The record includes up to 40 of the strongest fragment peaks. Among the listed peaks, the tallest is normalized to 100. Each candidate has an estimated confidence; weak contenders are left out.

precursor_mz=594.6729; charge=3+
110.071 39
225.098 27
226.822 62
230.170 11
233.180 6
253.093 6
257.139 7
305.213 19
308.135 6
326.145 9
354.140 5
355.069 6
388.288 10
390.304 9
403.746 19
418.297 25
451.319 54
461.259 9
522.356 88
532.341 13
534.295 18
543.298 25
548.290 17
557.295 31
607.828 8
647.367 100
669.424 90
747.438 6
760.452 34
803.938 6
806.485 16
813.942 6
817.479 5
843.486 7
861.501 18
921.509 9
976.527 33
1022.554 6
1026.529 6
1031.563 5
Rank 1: (+304.21)-INDLTN(+0.98)HFAK(+304.21) (confident)
Modifications: a TMTpro tag on the N-terminus, deamidation on N6 and a TMTpro tag on K10; Error: -0.0 ppm; Explained intensity: 77%; Species: Bdellovibrio bacteriovorus; Neutral mass: 1780.997 Da
Assigned peaks: 110.071 = immonium H, 225.098 = int N(+0.98)H-CO, 253.093 = int N(+0.98)H, 305.213 = whole tag, 354.140 = int TN(+0.98)H, 390.304 = a1, 403.746 = y4++, 418.297 = b1, 451.319 = y1, 461.259 = y5++, 522.356 = y2, 532.341 = b2, 548.290 = b7-H2O++, 557.295 = b7++, 647.367 = b3, 669.424 = y3, 760.452 = b4, 806.485 = y4, 843.486 = b5-H2O, 861.501 = b5, 921.509 = y5, 976.527 = b6, 1022.554 = y6

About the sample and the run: Digest: trypsin. The instrument in this experiment was Orbitrap Fusion Lumos.